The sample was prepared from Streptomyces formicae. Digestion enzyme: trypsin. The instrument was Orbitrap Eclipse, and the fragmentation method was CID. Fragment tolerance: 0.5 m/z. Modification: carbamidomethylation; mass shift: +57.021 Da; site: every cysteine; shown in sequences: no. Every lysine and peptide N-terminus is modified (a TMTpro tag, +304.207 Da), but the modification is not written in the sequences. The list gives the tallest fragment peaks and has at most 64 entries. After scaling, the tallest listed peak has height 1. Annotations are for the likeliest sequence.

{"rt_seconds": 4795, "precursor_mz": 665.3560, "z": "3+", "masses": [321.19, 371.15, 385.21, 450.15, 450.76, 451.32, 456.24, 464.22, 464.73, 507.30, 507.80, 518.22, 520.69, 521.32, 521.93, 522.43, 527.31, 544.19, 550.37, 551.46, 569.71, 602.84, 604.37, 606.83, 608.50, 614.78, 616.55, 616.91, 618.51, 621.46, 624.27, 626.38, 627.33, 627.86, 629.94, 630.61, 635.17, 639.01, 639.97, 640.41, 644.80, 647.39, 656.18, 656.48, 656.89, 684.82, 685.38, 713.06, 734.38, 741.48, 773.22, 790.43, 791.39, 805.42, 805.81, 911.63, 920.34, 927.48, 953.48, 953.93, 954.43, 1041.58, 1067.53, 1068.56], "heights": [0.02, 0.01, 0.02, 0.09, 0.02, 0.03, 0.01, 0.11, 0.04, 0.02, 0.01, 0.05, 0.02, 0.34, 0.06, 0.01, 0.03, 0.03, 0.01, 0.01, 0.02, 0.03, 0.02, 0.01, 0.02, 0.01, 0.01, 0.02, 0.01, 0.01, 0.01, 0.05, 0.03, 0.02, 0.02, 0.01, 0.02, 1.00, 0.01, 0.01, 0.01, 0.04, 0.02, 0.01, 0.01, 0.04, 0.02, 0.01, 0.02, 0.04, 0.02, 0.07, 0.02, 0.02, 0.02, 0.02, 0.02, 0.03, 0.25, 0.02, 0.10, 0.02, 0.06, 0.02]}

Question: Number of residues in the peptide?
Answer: 14 residues long.

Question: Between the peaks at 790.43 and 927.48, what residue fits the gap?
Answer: Here the gap is 137.05, a match for histidine (H) with its residue mass of 137.06.

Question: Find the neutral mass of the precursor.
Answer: 1993.046 Da, i.e. (m/z − 1.00728) × 3.

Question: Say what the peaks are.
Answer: 527.31 y5 | 626.38 y6 | 741.48 y7 | 953.48 y9 | 1067.53 y10 | 602.84 y11(2+) | 604.37 b2 | 790.43 b3 | 927.48 b4 | 521.32 b5(2+) | 569.71 b6(2+) | 684.82 b8(2+) | 734.38 b9(2+) | 464.22 b4(2+) or y12(3+) | 791.39 b3 M+1 | 1068.56 y10 M+1

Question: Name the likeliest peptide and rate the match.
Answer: IWWHNPDDVAAPLR
Chance of being right: 99%